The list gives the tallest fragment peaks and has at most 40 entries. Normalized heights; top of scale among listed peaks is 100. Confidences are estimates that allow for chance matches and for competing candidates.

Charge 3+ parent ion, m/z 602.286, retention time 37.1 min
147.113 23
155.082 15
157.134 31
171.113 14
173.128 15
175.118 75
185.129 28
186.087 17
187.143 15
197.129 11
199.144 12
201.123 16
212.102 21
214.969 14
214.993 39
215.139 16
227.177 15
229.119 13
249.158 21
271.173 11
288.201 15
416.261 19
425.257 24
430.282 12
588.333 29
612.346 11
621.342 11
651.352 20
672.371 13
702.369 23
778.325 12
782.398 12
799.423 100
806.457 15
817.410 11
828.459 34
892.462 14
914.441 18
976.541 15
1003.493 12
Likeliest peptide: YGPGM(+15.99)GQALDPNYHLR
Conf.: 98%
PTMs: oxidation on M5
Formula: C79H117N23O24S
Share of listed intensity explained: 40%
Cleavages seen: 8 of 15
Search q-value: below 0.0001
Peak labels: 175.118 (y1+), 212.102 (internal GPG), 271.173 (y2-NH3+), 288.201 (y2+), 425.257 (y3+), 588.333 (y4+), 702.369 (y5+), 778.325 (b8+), 782.398 (y6-NH3+), 799.423 (y6+), 914.441 (y7+)

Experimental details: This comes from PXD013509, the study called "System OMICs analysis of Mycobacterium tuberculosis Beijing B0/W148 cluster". Taxon: Mycobacterium tuberculosis. Sample conditions: material: cells; medium: Middlebrook 7H9 with OADC; extract: whole-cell lysate, in-gel trypsin digest. Protease used: trypsin. The instrument in this experiment was Q Exactive.